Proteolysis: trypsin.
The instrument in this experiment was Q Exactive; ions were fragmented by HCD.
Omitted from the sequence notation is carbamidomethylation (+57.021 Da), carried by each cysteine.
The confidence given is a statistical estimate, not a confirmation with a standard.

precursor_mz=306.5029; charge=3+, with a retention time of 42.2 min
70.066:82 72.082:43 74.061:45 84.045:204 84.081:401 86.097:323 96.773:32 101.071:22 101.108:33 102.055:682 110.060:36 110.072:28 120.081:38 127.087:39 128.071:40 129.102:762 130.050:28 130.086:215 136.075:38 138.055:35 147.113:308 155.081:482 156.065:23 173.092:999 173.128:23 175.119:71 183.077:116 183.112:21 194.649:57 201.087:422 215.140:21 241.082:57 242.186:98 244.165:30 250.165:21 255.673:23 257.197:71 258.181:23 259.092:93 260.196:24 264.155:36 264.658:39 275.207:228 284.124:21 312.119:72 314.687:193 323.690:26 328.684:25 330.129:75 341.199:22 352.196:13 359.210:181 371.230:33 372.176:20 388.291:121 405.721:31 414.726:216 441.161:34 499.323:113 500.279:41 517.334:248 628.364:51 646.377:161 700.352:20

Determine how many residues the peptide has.
8 residues long.

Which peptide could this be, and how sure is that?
{"AEAET[Formyl]KIK": "90%"}

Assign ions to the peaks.
74.061: y1^2+, 84.045: E-18 immonium, 84.081: K-17 immonium, 86.097: L/I immonium, 101.108: K immonium, 102.055: E immonium, 129.102: y1-18, 130.086: y1-17, 147.113: y1, 173.092: a2, 183.077: b2-18, 194.649: y3^2+, 201.087: b2, 241.082: ET[Formyl]-18 internal, 242.186: y2-18, 250.165: y4-18^2+, 259.092: ET[Formyl] internal, 260.196: y2, 312.119: EAE-18 internal, 314.687: y5-18^2+, 323.690: y5^2+, 330.129: EAE internal, 359.210: y6^2+, 371.230: T[Formyl]KI internal, 388.291: y3, 414.726: y7-18^2+, 499.323: y4-18, 517.334: y4, 628.364: y5-18, 646.377: y5